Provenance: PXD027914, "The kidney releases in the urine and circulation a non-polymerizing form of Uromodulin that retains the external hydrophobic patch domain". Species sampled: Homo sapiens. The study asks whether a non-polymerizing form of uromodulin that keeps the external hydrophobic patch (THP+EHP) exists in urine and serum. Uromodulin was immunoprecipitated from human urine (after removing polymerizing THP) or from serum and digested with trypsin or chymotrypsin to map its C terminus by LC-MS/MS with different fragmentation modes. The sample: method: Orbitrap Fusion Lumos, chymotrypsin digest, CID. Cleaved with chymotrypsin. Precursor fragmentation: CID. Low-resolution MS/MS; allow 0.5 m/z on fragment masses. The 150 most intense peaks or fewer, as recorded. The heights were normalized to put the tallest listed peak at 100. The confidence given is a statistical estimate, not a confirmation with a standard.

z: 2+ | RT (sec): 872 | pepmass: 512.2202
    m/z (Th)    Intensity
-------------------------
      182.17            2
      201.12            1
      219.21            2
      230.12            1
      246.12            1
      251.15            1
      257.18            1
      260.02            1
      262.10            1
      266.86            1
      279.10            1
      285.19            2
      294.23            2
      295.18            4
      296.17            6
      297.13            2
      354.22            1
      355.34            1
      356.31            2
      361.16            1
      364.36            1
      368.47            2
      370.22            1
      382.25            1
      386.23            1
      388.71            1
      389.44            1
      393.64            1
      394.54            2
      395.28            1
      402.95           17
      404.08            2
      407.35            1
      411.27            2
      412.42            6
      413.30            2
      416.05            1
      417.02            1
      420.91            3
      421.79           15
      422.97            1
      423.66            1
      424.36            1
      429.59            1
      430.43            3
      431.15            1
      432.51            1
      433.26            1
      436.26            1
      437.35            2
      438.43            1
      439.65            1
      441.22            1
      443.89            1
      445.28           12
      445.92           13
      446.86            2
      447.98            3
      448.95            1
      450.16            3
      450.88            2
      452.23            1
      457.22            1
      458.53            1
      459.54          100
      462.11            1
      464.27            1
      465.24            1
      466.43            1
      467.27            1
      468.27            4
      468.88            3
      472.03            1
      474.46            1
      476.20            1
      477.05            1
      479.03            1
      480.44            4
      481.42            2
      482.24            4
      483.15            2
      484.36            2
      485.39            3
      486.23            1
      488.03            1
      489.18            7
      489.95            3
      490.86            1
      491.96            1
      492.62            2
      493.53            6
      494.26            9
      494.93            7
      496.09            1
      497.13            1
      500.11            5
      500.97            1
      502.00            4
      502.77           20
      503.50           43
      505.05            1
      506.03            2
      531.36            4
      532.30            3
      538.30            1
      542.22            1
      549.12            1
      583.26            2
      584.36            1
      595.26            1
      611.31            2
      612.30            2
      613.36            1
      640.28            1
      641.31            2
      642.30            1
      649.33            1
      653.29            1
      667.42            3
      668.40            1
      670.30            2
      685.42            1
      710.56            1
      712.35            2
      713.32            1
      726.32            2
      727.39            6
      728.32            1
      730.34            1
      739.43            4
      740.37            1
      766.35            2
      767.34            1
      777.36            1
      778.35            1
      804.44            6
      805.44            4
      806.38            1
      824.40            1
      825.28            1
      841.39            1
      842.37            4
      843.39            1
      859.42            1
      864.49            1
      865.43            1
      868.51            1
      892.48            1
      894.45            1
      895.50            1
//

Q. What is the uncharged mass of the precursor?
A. By the relation M = (m/z − 1.00728) × 2, M is 1022.426 Da.

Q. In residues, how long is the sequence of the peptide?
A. 9 residues long.

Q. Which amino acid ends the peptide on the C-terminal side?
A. Residue: tyrosine (Y).

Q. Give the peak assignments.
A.
ion	m/z
b8++	421.79
b4+	482.24
b4+ isotope	483.15
precursor-H2O++	503.50
y7-H2O+	712.35
y7-H2O+ isotope	713.32
b7+	727.39
b7+ isotope	728.32
b8+	842.37
b8+ isotope	843.39

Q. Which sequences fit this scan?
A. RHGMTSGDY
P(correct): 0.99

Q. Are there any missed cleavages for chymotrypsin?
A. No, none.

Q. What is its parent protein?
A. Atrial natriuretic peptide receptor 3 (NPR3, P17342), residues 276 to 284.